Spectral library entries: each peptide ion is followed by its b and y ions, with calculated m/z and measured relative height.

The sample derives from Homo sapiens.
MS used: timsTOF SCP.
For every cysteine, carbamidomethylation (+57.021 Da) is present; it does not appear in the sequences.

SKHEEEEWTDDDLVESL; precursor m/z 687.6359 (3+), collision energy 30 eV
219.13  31 y2
348.18  29 y3
528.23  58 b8++
611.28  32 b5
636.26  50 b10++
693.78  14 b11++
751.29  100 b12++
790.38  14 y7
807.83  50 b13++
857.37  37 b14++
869.36  24 b7
921.89  34 b15++
923.39  23 y15++
965.40  11 b16++
1055.44  13 b8
1271.52  12 b10

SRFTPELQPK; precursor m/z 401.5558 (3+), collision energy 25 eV
244.14  27 b2
244.17  53 y2
372.22  100 y3
391.21  65 b3
485.31  85 y4
492.26  62 b4
614.35  75 y5
711.40  21 y6
718.35  60 b6

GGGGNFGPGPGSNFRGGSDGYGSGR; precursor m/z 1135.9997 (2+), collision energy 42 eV
490.20  100 b6
539.26  59 y5
596.28  79 y6
711.31  10 y7
855.36  29 y9
912.38  54 y10

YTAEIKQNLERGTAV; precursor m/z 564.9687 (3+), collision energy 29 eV
265.12  61 b2
336.16  40 b3
465.20  59 b4
474.74  31 b8++
503.29  50 y5
558.31  85 y10++
578.28  100 b5
614.85  65 y11++
632.34  8 y6
706.38  49 b6
714.89  43 y13++
745.42  27 y7
765.42  51 y14++
859.46  8 y8
987.52  51 y9
1115.62  8 y10

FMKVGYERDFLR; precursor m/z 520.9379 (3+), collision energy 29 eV
218.14  4 y3++
288.20  21 y2
353.70  24 y5++
435.27  23 y3
499.76  28 y7++
506.28  10 b4
528.27  100 y8++
550.30  13 y4
563.30  7 b5
577.80  41 y9++
641.85  30 y10++
707.37  43 y11++
726.36  14 b6
855.41  19 b7
998.51  7 y7
1011.51  17 b8

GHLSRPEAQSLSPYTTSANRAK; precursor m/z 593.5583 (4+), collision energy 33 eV
308.17  32 b3
323.69  39 y6++
374.25  29 y3
395.20  26 b4
424.73  74 y8++
488.29  29 y4
488.75  98 b9++
506.26  24 y9++
532.27  100 b10++
551.30  41 b5
554.79  29 y10++
559.33  12 y5
588.81  48 b11++
598.31  6 y11++
632.33  62 b12++
646.36  30 y6
648.36  24 b6
680.85  37 b13++
747.41  88 y7
762.39  25 y14++
777.40  20 b7
848.44  39 b8
848.46  26 y8
942.47  4 b18++
976.50  11 b9
1011.52  39 y9

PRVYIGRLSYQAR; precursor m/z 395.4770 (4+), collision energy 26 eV
246.16  25 y2
254.16  100 b2
353.23  23 b3
374.21  17 y3
421.75  23 b7++
447.25  26 y7++
475.76  44 y8++
516.29  48 b4
532.30  46 y9++
537.28  18 y4
613.84  19 y10++
624.31  29 y5
629.38  23 b5
663.37  19 y11++
686.40  18 b6
737.39  45 y6

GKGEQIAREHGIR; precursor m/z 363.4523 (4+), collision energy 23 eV
345.22  49 y3
372.19  61 b4
419.74  100 y7++
476.28  35 y8++
482.28  39 y4
540.31  37 y9++

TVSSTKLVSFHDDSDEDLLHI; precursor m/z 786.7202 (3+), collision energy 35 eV
269.16  41 y2
288.16  68 b3
382.24  90 y3
594.32  59 b11++
604.33  28 b6
610.36  49 y5
651.84  100 b12++
654.79  41 y11++
709.35  49 b13++
717.41  16 b7
739.40  38 y6
816.48  9 b8
932.42  23 b17++
1056.48  40 y9
1079.52  31 y19++
1171.51  7 y10

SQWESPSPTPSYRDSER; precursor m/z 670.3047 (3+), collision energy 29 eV
216.10  90 b2
304.16  60 y2
391.19  48 y3
402.18  28 b3
505.24  73 y8++
506.22  24 y4
531.22  66 b4
604.29  90 y10++
618.25  73 b5
696.33  100 y12++
739.85  84 y13++
802.34  89 b7
804.37  59 y14++
897.41  70 y15++
1000.44  78 b9
1009.47  40 y8

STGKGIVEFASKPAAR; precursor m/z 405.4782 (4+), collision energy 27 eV
315.19  26 y6++
317.19  22 y3
350.71  16 y7++
374.20  12 b4
414.25  100 y4
424.24  34 y8++
431.22  22 b5
488.76  13 y9++
538.30  8 y10++
542.34  46 y5
544.31  23 b6
623.35  13 y12++
629.37  16 y6
643.38  9 b7
687.40  13 y13++
700.41  29 y7
766.43  7 y15++
847.48  9 y8
976.52  11 y9

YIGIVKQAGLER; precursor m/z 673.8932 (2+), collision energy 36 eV
277.15  46 b2
304.16  15 y2
334.18  100 b3
417.25  9 y3
447.26  86 b4
474.27  20 y4
545.30  69 y5
546.33  20 b5
673.36  91 y6
674.42  12 b6
801.46  71 y7
802.48  28 b7
873.52  13 b8
900.53  59 y8
1013.61  7 y9
1070.63  28 y10
1172.67  8 b11

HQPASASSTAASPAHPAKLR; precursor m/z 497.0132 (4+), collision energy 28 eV
266.12  44 b2
292.70  37 y5++
296.65  56 b6++
340.16  58 b7++
361.23  36 y6++
363.18  50 b3
383.68  70 b8++
396.75  45 y7++
416.30  17 y3
434.20  42 b9++
434.21  44 b4
445.27  100 y8++
487.34  38 y4
488.79  56 y9++
521.25  62 b5
524.31  43 y10++
559.83  41 y11++
584.39  73 y5
592.28  32 b6
610.35  36 y12++
679.32  63 b7
721.45  22 y6
776.42  32 y16++
792.48  14 y7
849.42  24 b18++
867.40  13 b9
889.54  16 y8
976.57  17 y9

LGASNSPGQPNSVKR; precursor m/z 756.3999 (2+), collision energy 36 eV
242.15  58 b3
402.28  54 y3
443.22  100 b5
530.26  38 b6
700.41  58 y6
812.39  48 b9
885.49  62 y8
982.54  58 y9
1398.71  78 y14